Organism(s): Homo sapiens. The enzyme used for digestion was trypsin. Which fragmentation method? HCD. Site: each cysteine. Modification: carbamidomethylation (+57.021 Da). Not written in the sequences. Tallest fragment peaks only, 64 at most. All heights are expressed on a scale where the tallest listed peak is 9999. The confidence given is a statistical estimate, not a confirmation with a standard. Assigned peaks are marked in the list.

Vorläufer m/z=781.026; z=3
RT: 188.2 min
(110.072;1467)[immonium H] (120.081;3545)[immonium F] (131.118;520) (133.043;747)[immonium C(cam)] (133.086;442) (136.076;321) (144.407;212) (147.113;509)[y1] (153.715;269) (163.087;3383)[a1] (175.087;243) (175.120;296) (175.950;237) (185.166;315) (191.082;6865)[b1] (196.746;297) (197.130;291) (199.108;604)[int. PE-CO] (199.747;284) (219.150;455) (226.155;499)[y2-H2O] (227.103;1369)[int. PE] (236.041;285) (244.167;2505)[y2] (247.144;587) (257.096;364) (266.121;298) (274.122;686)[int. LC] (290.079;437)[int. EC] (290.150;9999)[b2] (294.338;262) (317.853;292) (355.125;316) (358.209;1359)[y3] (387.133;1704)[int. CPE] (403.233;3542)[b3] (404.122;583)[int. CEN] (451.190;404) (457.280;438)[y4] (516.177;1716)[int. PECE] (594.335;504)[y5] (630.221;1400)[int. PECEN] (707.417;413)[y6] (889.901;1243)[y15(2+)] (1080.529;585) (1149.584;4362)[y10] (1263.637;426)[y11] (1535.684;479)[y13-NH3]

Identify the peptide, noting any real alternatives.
{"[Carbamyl]-FVLCPECENPETDLHVNPK": 0.99}

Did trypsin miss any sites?
No site was missed.

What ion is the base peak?
m/z: 290.150 | Ion: b2 | Description: the first 2 residues (FV), charge 1+

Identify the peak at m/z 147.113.
The signal at m/z 147.113 corresponds to y1, namely the last residue (K), charge 1+.